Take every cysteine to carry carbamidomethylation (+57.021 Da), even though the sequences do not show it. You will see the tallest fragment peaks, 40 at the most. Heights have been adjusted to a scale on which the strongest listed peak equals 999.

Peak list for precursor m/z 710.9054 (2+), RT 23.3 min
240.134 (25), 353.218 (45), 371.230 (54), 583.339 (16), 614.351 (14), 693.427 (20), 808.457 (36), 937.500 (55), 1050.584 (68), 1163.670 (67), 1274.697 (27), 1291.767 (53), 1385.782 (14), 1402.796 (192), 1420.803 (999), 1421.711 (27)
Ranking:
- EKIIEDKTFGLK - 99%
PTMs: none | Formula: C65H109N15O20 | Monoisotopic mass: 1419.7973 Da | Mass error: -0.8 ppm | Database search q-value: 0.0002 | Species: Mus musculus
Fragment ions: b_2-H2O = 240.134; b_3-H2O = 353.218; b_3 = 371.230; y_6 = 693.427; y_7 = 808.457; y_8 = 937.500; y_9 = 1050.584; y_10 = 1163.670; b_11 = 1274.697; y_11 = 1291.767; prec = 1420.803

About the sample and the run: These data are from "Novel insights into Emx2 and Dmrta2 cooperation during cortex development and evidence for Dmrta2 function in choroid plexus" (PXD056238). Species: Mus musculus. The digesting enzyme was trypsin. The mass spectrometer was timsTOF Pro.